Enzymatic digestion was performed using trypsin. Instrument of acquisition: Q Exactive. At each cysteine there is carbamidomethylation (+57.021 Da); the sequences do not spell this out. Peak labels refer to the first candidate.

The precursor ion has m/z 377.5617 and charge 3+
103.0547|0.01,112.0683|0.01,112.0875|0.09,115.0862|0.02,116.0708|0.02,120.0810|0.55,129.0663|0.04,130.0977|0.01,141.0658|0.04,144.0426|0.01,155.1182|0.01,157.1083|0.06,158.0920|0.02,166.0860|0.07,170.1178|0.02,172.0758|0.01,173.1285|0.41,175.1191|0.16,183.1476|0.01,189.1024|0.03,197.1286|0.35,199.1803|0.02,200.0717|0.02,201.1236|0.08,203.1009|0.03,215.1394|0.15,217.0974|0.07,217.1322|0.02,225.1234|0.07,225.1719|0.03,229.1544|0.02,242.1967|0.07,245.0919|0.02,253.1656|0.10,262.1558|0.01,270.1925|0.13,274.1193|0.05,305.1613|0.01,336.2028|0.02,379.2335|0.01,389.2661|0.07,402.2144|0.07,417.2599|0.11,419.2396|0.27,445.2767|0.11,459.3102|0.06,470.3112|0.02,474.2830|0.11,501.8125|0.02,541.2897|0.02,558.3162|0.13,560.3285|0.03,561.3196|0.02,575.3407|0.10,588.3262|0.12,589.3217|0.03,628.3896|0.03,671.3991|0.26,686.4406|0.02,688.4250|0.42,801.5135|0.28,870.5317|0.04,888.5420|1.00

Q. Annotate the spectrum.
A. 112.09 immonium R-NH3, 120.08 immonium F, 157.11 y1-H2O, 158.09 y1-NH3, 173.13 int(LS-CO), 175.12 y1, 201.12 int(LS), 215.14 a2, 225.12 b2-H2O, 242.20 int(IR-CO), 270.19 int(IR), 305.16 y2-NH3, 336.20 y5-NH3++, 402.21 y3-NH3, 419.24 y3, 470.31 int(SLIR), 558.32 y4-NH3, 575.34 y4, 671.40 y5-NH3, 688.43 y5, 801.51 y6, 870.53 y7-H2O, 888.54 y7

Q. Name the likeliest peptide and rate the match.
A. ELSLIRPFR
Confidence: near certain, 99%